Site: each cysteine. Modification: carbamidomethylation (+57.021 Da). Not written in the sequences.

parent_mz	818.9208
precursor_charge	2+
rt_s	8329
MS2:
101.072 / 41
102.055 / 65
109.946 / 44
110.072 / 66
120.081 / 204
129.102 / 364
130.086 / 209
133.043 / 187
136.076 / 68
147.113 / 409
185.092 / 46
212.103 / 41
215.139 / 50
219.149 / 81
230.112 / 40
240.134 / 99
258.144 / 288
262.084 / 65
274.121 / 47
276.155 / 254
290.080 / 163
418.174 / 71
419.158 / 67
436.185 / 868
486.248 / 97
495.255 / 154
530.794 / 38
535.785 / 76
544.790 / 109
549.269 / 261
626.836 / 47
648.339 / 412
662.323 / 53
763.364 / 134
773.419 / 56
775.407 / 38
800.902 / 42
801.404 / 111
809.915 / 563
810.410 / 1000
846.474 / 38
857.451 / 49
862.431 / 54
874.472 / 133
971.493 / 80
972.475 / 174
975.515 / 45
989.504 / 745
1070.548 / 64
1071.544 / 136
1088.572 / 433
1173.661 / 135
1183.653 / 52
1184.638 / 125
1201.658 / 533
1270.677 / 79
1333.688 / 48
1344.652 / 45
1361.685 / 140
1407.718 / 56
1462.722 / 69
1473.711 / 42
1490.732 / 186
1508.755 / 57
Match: QTFERLVDVICEK
Conf.: 99%
Not ruled out: none in contention
Mods: only the fixed ones | Elemental formula: C71H117N19O23S | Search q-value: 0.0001 | Taxon: Homo sapiens | Residues whose order the peaks leave open: Q1-T2, F3-R5
Annotation: 810.410 = precursor-NH3^2; 436.185 = y3; 989.504 = b8; 809.915 = precursor-H2O^2; 1201.658 = b10; 1088.572 = b9; 648.339 = y5; 147.113 = y1; 129.102 = y1-H2O; 258.144 = y2-H2O; 549.269 = y4; 276.155 = y2; 130.086 = y1-NH3; 120.081 = imm F; 133.043 = imm C(cam); 1490.732 = b12; 972.475 = b8-NH3; 290.080 = int(CE); 495.255 = b8^2; 1361.685 = b11; 1071.544 = b9-NH3; 1173.661 = a10; 763.364 = y6; 874.472 = b7; 1184.638 = b10-NH3; 544.790 = b9^2; 486.248 = b8-H2O^2; 971.493 = b8-H2O; 535.785 = b9-H2O^2; 418.174 = y3-H2O; 419.158 = y3-NH3; 102.055 = imm E; 262.084 = int(CE-CO); 1407.718 = y11; 862.431 = y7; 662.323 = b5; 1183.653 = b10-H2O; 857.451 = b7-NH3; 1333.688 = a11; 274.121 = int(IC); 1344.652 = b11-NH3; 975.515 = y8; 1473.711 = b12-NH3; 212.103 = b2-H2O; 101.072 = a1; 230.112 = b2; 775.407 = b6

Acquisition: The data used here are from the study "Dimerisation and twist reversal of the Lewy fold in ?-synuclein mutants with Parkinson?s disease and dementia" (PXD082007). In terms of species, the sample is from Homo sapiens. Sample details: material: brain; extract: sarkosyl-insoluble fraction; method: label-free LC-MS/MS, Q Exactive Plus. Digest: trypsin. The fragments were produced by HCD.